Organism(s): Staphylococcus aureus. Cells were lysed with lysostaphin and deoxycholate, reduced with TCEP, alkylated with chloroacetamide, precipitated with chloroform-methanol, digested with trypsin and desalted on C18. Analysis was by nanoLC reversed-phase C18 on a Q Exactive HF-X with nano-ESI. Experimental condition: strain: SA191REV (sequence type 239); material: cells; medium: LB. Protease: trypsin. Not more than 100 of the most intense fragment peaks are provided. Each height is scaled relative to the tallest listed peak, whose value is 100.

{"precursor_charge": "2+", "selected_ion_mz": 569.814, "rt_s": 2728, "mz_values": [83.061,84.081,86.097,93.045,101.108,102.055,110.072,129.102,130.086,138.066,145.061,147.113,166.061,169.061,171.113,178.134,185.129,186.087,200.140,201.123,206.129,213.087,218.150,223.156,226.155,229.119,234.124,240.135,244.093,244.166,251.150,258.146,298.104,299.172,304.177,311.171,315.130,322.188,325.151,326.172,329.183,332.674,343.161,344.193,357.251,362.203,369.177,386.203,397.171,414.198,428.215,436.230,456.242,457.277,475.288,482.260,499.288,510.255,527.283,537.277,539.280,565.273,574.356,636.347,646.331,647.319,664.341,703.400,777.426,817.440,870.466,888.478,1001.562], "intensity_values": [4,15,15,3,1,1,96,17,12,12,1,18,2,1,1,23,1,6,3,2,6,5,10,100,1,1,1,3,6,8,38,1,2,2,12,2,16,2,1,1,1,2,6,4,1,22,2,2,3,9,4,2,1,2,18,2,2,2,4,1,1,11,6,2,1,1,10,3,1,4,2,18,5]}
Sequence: HIANEVLGSAK (99%)
Chemical formula: C49H83N15O16
Intensity explained: 85%
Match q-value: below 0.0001
Residues whose order the peaks leave open: G8-S9
Interpreted peaks: K-NH3 immonium = 84.08, L/I immonium = 86.10, K immonium = 101.11, E immonium = 102.06, H immonium = 110.07, y1-H2O = 129.10, y1-NH3 = 130.09, int. GS = 145.06, y1 = 147.11, int. LG = 171.11, int. IA = 185.13, int. AN = 186.09, y2-H2O = 200.14, y2-NH3 = 201.12, y2 = 218.15, a2 = 223.16, int. EV = 229.12, int. LGS-H2O = 240.14, int. NE = 244.09, b2 = 251.15, int. LGS = 258.15, int. IAN = 299.17, b3-H2O = 304.18, int. ANE = 315.13, b3 = 322.19, int. NEV-H2O = 325.15, int. LGSA = 329.18, b6(2+) = 332.67, int. NEV = 343.16, y4-H2O = 344.19, y4 = 362.20, int. ANEV = 414.20, int. IANE = 428.22, b4 = 436.23, int. NEVL = 456.24, y5-H2O = 457.28, y5 = 475.29, a5 = 537.28, b5 = 565.27, y6 = 574.36, a6 = 636.35, b6-H2O = 646.33, b6-NH3 = 647.32, b6 = 664.34, y7 = 703.40, b7 = 777.43, y8 = 817.44, y9-H2O = 870.47, y9 = 888.48, y10 = 1001.56